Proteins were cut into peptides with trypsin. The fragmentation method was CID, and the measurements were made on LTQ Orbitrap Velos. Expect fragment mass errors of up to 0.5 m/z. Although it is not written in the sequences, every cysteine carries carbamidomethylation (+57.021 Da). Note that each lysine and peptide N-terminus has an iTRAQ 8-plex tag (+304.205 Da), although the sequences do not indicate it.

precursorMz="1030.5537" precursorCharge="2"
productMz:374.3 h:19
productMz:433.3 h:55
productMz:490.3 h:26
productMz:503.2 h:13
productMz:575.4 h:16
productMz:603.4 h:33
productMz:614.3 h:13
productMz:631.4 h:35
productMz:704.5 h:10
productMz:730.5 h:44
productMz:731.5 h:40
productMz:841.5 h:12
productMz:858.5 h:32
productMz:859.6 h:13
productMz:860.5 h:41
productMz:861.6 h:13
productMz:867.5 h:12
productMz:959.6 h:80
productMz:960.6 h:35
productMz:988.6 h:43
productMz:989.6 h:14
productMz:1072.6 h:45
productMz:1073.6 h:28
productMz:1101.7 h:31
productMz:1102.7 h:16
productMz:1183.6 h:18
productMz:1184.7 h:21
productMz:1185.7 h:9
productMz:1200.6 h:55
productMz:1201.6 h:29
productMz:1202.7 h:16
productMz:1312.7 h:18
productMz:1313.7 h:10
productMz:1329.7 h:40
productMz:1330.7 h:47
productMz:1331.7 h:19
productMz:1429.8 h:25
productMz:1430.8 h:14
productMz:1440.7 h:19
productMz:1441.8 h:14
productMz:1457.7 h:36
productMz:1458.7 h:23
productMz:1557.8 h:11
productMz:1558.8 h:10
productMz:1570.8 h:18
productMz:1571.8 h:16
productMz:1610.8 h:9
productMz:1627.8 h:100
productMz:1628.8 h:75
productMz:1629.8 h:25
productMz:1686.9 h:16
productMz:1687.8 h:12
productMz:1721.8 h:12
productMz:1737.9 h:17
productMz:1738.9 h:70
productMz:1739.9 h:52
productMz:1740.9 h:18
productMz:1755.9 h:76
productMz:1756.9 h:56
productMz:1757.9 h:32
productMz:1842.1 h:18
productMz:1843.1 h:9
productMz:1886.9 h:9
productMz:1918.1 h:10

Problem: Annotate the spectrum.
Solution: y3 374.3 | b1 433.3 | b2 490.3 | y4 503.2 | a3 575.4 | b3 603.4 | y5-17 614.3 | y5 631.4 | y6 730.5 | y7-17 841.5 | y7 858.5 | y7 iso1 859.6 | b5 860.5 | b5 iso1 861.6 | y8 959.6 | y8 iso1 960.6 | b6 988.6 | b6 iso1 989.6 | y9 1072.6 | y9 iso1 1073.6 | b7 1101.7 | b7 iso1 1102.7 | y10-17 1183.6 | b8-18 1184.7 | y10 1200.6 | y10 iso1 1201.6 | y11-17 or b9-18 1312.7 | y11 1329.7 | b9 1330.7 | b9 iso1 1331.7 | b10 1429.8 | b10 iso1 1430.8 | y12-17 1440.7 | y12-17 iso1 1441.8 | y12 1457.7 | y12 iso1 1458.7 | b11 1557.8 | b11 iso1 1558.8 | y13 1570.8 | y13 iso1 1571.8 | y14-17 1610.8 | y14 1627.8 | y14 iso1 1628.8 | b12 1686.9 | b12 iso1 1687.8

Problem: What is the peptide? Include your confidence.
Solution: QGLQEQLTQVQEAQR, probability 99%

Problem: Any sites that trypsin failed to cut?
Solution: No, none.

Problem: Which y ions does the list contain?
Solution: y3, y4, y5, y6, y7, y8, y9, y10, y11, y12, y13 and y14.